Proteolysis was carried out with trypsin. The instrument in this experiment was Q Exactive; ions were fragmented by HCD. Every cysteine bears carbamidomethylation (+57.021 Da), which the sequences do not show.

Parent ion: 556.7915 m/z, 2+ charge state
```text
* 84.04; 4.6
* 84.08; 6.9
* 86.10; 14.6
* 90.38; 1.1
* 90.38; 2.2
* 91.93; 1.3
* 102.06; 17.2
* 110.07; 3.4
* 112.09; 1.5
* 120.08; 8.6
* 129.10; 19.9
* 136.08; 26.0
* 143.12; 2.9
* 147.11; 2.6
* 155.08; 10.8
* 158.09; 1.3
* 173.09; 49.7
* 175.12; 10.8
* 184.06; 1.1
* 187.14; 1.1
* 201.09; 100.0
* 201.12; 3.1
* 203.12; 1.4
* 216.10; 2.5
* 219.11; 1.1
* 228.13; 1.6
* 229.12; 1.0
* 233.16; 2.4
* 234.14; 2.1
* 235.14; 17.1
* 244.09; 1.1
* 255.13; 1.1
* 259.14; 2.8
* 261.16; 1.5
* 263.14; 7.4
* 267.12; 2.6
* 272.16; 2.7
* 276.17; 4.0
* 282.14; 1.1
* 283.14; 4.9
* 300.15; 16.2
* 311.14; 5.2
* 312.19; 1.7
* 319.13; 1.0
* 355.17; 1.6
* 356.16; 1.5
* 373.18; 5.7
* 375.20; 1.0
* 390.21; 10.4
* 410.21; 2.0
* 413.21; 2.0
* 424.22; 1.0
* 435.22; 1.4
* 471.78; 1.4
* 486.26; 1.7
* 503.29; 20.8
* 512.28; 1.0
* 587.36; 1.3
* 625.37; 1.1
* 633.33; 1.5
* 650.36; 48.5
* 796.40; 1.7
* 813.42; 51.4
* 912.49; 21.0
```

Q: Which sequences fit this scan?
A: AEVYFINTR [0.99]

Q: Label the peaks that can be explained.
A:
| m/z | ion |
|---|---|
| 84.04 | immonium E-H2O |
| 86.10 | immonium L/I |
| 102.06 | immonium E |
| 112.09 | immonium R-NH3 |
| 120.08 | immonium F |
| 136.08 | immonium Y |
| 158.09 | y1-NH3 |
| 173.09 | a2 |
| 175.12 | y1 |
| 201.09 | b2 |
| 201.12 | internal EV-CO |
| 216.10 | internal NT |
| 228.13 | internal IN |
| 229.12 | internal EV |
| 233.16 | internal FI-CO |
| 235.14 | internal VY-CO |
| 259.14 | y2-NH3 |
| 261.16 | internal FI |
| 263.14 | internal VY |
| 272.16 | a3 |
| 276.17 | y2 |
| 282.14 | b3-H2O |
| 283.14 | internal YF-CO |
| 300.15 | b3 |
| 311.14 | internal YF |
| 373.18 | y3-NH3 |
| 375.20 | internal FIN |
| 390.21 | y3 |
| 410.21 | internal VYF |
| 424.22 | internal YFI |
| 486.26 | y4-NH3 |
| 503.29 | y4 |
| 633.33 | y5-NH3 |
| 650.36 | y5 |
| 796.40 | y6-NH3 |
| 813.42 | y6 |
| 912.49 | y7 |

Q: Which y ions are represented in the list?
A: y1, y2, y3, y4, y5, y6 and y7.

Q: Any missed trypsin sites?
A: Missed cleavages: none.

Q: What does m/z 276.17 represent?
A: It is y2 at m/z 276.17: the last 2 residues (TR), charge 1+.

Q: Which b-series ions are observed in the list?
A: b2 and b3.